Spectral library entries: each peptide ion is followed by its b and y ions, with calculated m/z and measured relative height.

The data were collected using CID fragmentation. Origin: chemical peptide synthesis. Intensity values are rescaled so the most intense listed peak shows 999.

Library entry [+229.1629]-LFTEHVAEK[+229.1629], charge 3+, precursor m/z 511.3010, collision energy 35
429.240 / 999 [b5^2+]
576.355 / 569 [y3]
478.774 / 500 [b6^2+]
720.413 / 180 [b4]
675.424 / 140 [y4]
376.276 / 90 [y1]
406.745 / 70 [y5^2+]
857.472 / 60 [b5]
578.814 / 50 [b8^2+]
490.323 / 10 [b2]
591.370 / 10 [b3]

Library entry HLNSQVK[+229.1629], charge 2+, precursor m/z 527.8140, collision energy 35
804.478 / 999 [y5]
251.150 / 410 [b2]
475.344 / 320 [y2]
376.276 / 310 [y1]
690.435 / 270 [y4]
679.352 / 120 [b6]
603.403 / 90 [y3]
917.562 / 90 [y6]
580.284 / 70 [b5]
365.193 / 50 [b3]
452.225 / 50 [b4]
459.285 / 50 [y6^2+]
402.742 / 10 [y5^2+]

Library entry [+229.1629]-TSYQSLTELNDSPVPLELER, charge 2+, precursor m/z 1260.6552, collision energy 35
1039.578 / 999 [y9]
1481.732 / 549 [b11]
756.425 / 200 [y6]
1139.578 / 200 [b8]
1381.732 / 130 [y12]
952.546 / 120 [y8]
909.488 / 110 [b6]
1611.822 / 110 [y14]
709.372 / 100 [b4]
796.404 / 100 [b5]
1010.536 / 100 [b7]
1764.885 / 90 [b14]
1568.764 / 70 [b12]
1811.938 / 70 [y16]
1154.605 / 60 [y10]
1366.705 / 60 [b10]
1510.775 / 60 [y13]
1268.648 / 50 [y11]
581.313 / 40 [b3]
1724.906 / 40 [y15]
417.246 / 30 [y3]
418.250 / 20 [b2]
855.493 / 20 [y7]
1939.997 / 20 [y17]
546.288 / 10 [y4]
1095.550 / 10 [y19^2+]
1665.817 / 10 [b13]

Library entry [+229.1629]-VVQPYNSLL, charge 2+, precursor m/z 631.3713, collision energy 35
706.377 / 999 [y6]
609.324 / 500 [y5]
1017.557 / 500 [b7]
329.239 / 375 [b1]
428.307 / 375 [b2]
834.436 / 375 [y7]
446.261 / 250 [y4]
816.482 / 250 [b5]
930.525 / 250 [b6]
245.186 / 125 [y2]

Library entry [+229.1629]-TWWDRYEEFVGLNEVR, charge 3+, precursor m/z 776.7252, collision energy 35
755.886 / 999 [y12^2+]
1027.994 / 919 [b14^2+]
963.473 / 340 [b13^2+]
818.403 / 290 [b4]
687.378 / 250 [y6]
849.909 / 240 [b11^2+]
999.479 / 200 [y15^2+]
633.809 / 190 [b7^2+]
821.399 / 190 [b10^2+]
1077.528 / 190 [b15^2+]
698.330 / 180 [b8^2+]
906.439 / 180 [y14^2+]
933.515 / 170 [y8]
274.187 / 160 [y2]
487.756 / 150 [b5^2+]
1062.558 / 130 [y9]
677.836 / 120 [y11^2+]
517.273 / 90 [y4]
786.447 / 90 [y7]
569.288 / 60 [b6^2+]
703.377 / 60 [b3]
630.357 / 50 [y5]
1354.664 / 50 [y11]
813.400 / 40 [y13^2+]
1395.653 / 40 [b8]
1191.600 / 30 [y10]
331.218 / 20 [b1]
1641.790 / 20 [b10]
403.230 / 10 [y3]
1266.610 / 10 [b7]

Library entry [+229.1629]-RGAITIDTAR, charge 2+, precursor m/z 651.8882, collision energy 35
956.573 / 999 [b7]
347.204 / 821 [y3]
917.505 / 219 [y9]
478.790 / 192 [b7^2+]
564.832 / 178 [b9^2+]
1128.657 / 137 [b9]
386.271 / 110 [b1]
627.414 / 110 [b4]
575.315 / 96 [y5]
529.314 / 55 [b8^2+]
462.231 / 41 [y4]
421.276 / 27 [b6^2+]
676.362 / 27 [y6]
728.462 / 27 [b5]
789.446 / 27 [y7]
841.546 / 27 [b6]
860.484 / 27 [y8]
1057.620 / 27 [b8]
246.156 / 14 [y2]
443.293 / 14 [b2]
459.256 / 14 [y9^2+]
514.330 / 14 [b3]